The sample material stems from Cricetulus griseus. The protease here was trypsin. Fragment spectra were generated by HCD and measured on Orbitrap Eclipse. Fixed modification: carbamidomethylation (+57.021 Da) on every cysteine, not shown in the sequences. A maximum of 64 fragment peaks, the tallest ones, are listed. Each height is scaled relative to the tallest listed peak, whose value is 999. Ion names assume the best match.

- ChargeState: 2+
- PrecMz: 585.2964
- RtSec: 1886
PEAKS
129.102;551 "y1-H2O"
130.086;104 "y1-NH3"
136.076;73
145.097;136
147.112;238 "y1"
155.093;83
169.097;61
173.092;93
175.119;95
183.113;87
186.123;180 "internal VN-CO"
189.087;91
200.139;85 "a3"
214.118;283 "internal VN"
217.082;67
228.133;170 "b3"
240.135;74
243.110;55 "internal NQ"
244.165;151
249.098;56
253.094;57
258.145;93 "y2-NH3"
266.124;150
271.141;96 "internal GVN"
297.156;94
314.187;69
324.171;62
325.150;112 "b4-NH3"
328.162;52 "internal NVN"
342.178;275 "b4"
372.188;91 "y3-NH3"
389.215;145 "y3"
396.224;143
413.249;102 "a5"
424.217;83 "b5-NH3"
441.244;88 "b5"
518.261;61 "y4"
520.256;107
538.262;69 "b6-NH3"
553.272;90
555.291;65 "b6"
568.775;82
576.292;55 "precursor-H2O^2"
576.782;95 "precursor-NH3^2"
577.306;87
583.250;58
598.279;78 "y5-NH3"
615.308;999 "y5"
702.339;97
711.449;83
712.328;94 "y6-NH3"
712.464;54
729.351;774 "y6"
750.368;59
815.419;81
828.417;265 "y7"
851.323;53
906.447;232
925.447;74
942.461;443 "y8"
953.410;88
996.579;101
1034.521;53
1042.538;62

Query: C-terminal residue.
Lysine [K].

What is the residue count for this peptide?
Peptide length = 11 residues.

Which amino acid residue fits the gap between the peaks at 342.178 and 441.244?
Peak-to-peak difference 99.066; matches valine (V), residue mass 99.068.

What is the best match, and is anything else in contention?
AGVNVNPENQK
Assignment confidence: high, 99%

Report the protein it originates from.
thioredoxin-disulfide reductase (NADPH) (Txnrd2, A0A9J7H1R9), residues 336 to 346; the same sequence is also encoded elsewhere (other genes: 2).

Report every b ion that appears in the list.
b3, b4, b5 and b6.